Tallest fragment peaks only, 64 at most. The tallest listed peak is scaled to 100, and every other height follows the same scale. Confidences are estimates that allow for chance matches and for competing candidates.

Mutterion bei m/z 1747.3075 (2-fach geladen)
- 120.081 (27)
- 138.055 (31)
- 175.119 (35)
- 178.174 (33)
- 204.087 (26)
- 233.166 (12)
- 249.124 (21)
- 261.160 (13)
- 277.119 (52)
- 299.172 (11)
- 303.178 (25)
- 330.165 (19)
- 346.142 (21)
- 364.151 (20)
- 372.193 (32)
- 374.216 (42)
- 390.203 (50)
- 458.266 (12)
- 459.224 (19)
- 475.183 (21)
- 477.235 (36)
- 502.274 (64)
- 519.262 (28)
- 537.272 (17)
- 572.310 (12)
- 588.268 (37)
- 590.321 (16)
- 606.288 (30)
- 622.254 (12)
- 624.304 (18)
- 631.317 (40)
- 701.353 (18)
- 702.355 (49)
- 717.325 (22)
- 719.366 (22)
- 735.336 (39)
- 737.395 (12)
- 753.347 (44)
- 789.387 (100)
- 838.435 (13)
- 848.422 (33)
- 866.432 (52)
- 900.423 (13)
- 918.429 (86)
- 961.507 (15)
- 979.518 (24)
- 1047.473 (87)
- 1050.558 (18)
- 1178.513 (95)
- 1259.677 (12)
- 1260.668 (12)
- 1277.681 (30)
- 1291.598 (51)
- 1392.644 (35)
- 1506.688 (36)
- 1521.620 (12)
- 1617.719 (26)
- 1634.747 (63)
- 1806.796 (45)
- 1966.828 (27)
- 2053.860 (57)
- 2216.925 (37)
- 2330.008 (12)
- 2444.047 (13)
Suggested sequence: EFIFSELLANLYSC(+57.02)GDQNTLMEESAEQAQR 99%
Modified residues: carbamidomethylation on C14
Elemental formula: C149H229N39O54S2
Matched intensity: 84%
Cleavages seen: 27 of 29
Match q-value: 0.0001
Precursor neutral mass: 3492.600 Da
Ion assignments:
- 120.081 (27) <immonium F>
- 138.055 (31) <unassigned>
- 175.119 (35) <y1>
- 178.174 (33) <unassigned>
- 204.087 (26) <unassigned>
- 233.166 (12) <FI-CO internal>
- 249.124 (21) <a2>
- 261.160 (13) <FI internal>
- 277.119 (52) <b2>
- 299.172 (11) <LAN internal>
- 303.178 (25) <y2>
- 330.165 (19) <SEL internal>
- 346.142 (21) <FSE-H2O internal>
- 364.151 (20) <FSE internal>
- 372.193 (32) <b3-H2O>
- 374.216 (42) <y3>
- 390.203 (50) <b3>
- 458.266 (12) <unassigned>
- 459.224 (19) <unassigned>
- 475.183 (21) <unassigned>
- 477.235 (36) <IFSE internal>
- 502.274 (64) <y4>
- 519.262 (28) <b4-H2O>
- 537.272 (17) <b4>
- 572.310 (12) <unassigned>
- 588.268 (37) <unassigned>
- 590.321 (16) <unassigned>
- 606.288 (30) <b5-H2O>
- 622.254 (12) <unassigned>
- 624.304 (18) <b5>
- 631.317 (40) <y5>
- 701.353 (18) <unassigned>
- 702.355 (49) <y6>
- 717.325 (22) <unassigned>
- 719.366 (22) <unassigned>
- 735.336 (39) <b6-H2O>
- 737.395 (12) <unassigned>
- 753.347 (44) <b6>
- 789.387 (100) <y7>
- 838.435 (13) <a7>
- 848.422 (33) <b7-H2O>
- 866.432 (52) <b7>
- 900.423 (13) <y8-H2O>
- 918.429 (86) <y8>
- 961.507 (15) <b8-H2O>
- 979.518 (24) <b8>
- 1047.473 (87) <y9>
- 1050.558 (18) <b9>
- 1178.513 (95) <y10>
- 1259.677 (12) <b11-H2O>
- 1260.668 (12) <unassigned>
- 1277.681 (30) <b11>
- 1291.598 (51) <y11>
- 1392.644 (35) <y12>
- 1506.688 (36) <y13>
- 1521.620 (12) <unassigned>
- 1617.719 (26) <y14-NH3>
- 1634.747 (63) <y14>
- 1806.796 (45) <y16>
- 1966.828 (27) <y17>
- 2053.860 (57) <y18>
- 2216.925 (37) <y19>
- 2330.008 (12) <y20>
- 2444.047 (13) <y21>

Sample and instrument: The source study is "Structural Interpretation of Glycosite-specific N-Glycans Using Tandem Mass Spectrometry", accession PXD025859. The proteins were cleaved with trypsin. The peptide ions were fragmented by HCD; the mass spectrometer was Orbitrap Fusion Lumos.